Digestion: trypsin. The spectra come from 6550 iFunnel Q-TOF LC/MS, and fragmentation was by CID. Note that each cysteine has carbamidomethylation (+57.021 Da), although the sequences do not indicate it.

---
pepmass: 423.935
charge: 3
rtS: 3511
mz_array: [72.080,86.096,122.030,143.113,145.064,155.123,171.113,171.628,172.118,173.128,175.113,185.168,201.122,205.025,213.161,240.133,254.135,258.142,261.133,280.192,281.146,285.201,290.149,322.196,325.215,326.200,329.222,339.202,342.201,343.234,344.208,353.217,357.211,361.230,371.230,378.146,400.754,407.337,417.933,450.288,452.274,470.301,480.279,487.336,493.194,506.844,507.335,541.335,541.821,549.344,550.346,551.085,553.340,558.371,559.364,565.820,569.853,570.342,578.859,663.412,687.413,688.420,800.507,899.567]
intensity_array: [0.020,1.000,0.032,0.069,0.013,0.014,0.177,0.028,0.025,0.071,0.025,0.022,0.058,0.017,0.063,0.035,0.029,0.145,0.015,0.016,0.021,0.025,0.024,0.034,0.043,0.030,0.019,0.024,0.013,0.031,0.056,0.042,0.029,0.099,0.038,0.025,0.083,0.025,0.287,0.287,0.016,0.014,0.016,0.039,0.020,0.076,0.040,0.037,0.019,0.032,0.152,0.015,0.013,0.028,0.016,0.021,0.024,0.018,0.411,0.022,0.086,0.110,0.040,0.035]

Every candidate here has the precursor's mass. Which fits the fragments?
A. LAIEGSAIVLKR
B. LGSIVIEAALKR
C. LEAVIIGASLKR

The answer is LGSIVIEAALKR, option B.

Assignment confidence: very strong
Ions assigned: y4 = 487.336, y5 = 558.371, y6 = 687.413, y6^2+ = 344.208, y7 = 800.507, y7^2+ = 400.754, y8 = 899.567, y8^2+ = 450.288, y10^2+ = 550.346, y11^2+ = 578.859, b2 = 171.113, b3 = 258.142, b4 = 371.230, b5 = 470.301, y2-18 = 285.201, y10-18^2+ = 541.335, y11-18^2+ = 569.853, y11-17^2+ = 570.342, b3-18 = 240.133, b4-18 = 353.217, a4 = 343.234, parent-18^3+ = 417.933, internal-SI-28 = 173.128, internal-SI = 201.122, internal-IV = 213.161, internal-VIE = 342.201, internal-GSIV = 357.211, imm V = 72.080, imm L/I = 86.096, b2 iso1 = 172.118